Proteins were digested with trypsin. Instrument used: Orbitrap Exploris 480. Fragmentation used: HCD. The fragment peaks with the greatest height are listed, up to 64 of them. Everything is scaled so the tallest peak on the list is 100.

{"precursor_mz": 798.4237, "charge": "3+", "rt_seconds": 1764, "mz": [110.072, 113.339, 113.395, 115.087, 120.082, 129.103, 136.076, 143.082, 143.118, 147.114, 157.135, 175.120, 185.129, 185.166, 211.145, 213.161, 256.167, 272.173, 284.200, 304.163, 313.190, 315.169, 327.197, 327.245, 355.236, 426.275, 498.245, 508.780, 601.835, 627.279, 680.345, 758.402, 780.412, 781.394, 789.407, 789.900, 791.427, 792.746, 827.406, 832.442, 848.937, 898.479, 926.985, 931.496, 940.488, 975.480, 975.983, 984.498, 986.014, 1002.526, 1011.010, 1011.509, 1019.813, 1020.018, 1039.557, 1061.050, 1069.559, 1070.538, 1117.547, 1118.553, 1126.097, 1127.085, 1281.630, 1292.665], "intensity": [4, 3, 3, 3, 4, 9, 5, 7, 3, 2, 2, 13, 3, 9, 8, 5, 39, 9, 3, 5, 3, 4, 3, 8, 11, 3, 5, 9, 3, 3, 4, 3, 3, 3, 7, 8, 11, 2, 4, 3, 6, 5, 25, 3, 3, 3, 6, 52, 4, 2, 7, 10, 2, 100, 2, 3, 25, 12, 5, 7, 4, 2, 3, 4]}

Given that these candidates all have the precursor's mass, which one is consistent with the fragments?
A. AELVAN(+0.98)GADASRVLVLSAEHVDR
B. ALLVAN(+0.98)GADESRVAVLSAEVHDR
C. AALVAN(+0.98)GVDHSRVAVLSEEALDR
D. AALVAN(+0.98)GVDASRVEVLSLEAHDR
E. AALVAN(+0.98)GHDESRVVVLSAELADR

D
How many b and y ions does each candidate match? 1 for A, 2 for B, 13 for C, 17 for D and 11 for E.

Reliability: 0.99
Ions assigned: imm H 110.072, a2 115.087, b2 143.082, AL-CO internal 157.135, y1 175.120, AL internal 185.129, LV-CO internal 185.166, LV internal 213.161, b3 256.167, ALV internal 284.200, b4 355.236, b5 426.275, y4 498.245, y14^2+ 791.427, p-NH3^3+ 792.746, y7 827.406, y15^2+ 848.937, y16^2+ 898.479, y17^2+ 926.985, y8 940.488, y18-NH3^2+ 975.983, y18^2+ 984.498, y19-H2O^2+ 1011.010, y19-NH3^2+ 1011.509, y19^2+ 1020.018, y9 1039.557, y20^2+ 1069.559, y21^2+ 1126.097